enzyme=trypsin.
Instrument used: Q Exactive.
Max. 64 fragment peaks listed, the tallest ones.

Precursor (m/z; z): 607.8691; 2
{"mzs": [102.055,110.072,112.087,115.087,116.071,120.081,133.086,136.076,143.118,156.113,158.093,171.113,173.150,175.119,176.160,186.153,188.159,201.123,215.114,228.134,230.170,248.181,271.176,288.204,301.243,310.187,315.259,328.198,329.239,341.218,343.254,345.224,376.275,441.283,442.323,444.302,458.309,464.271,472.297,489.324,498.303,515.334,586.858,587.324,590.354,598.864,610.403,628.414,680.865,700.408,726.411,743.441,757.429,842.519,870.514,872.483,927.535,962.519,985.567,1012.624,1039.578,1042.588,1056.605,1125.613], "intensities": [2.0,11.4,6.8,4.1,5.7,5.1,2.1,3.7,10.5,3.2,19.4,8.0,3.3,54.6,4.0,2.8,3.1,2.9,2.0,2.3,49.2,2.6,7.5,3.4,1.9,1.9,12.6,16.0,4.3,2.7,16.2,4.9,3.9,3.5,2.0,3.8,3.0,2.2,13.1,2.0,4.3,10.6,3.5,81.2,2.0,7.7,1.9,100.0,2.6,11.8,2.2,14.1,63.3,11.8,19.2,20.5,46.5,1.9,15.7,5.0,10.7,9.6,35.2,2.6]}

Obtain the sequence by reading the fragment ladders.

The precursor appears at m/z 607.8691 with charge 2+; its neutral mass is 1213.724 Da.

y-ion series, C-terminus onward, starting at 19.018 (water plus a proton):
y1 175.119: +156.101 = R
y2 288.204: +113.085 = L/I
y3 345.224: +57.020 = G
y4 458.309: +113.085 = L/I
y5 515.334: +57.025 = G
y6 628.414: +113.080 = L/I
y7 743.441: +115.027 = D
y8 872.483: +129.042 = E
Whole peptide (MH+) minus the last y ion: 342.25 = L/I with the terminal +229.16

b series | from N-terminus | start H+ (1.007):
b1 343.254: +342.247 = L/I with the terminal +229.16
b2 472.297: +129.043 = E
b3 587.324: +115.027 = D
b4 700.408: +113.084 = L/I
b5 757.429: +57.021 = G
b6 870.514: +113.085 = L/I
b7 927.535: +57.021 = G
From the last b ion up to MH+ less water: 269.19 = a gap that could be L/I + R

We match the spectrum to [+229.1629]-LEDLGLGLR, calculated mass 1213.723 Da. The masses do not tell L from I, so that choice is not read from the ladders.

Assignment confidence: very strong, 99%
Marked peaks:
102.055	imm E
112.087	imm R-NH3
143.118	int. LG-CO
158.093	y1-NH3
171.113	int. LG
175.119	y1
228.134	int. GLG
230.170	cleaved tag
271.176	y2-NH3
288.204	y2
315.259	a1
328.198	y3-NH3
341.218	int. LGLG
343.254	b1
345.224	y3
441.283	y4-NH3
444.302	a2
458.309	y4
472.297	b2
498.303	y5-NH3
515.334	y5
587.324	b3
598.864	precursor-H2O++
628.414	y6
700.408	b4
726.411	y7-NH3
743.441	y7
757.429	b5
842.519	a6
870.514	b6
872.483	y8
927.535	b7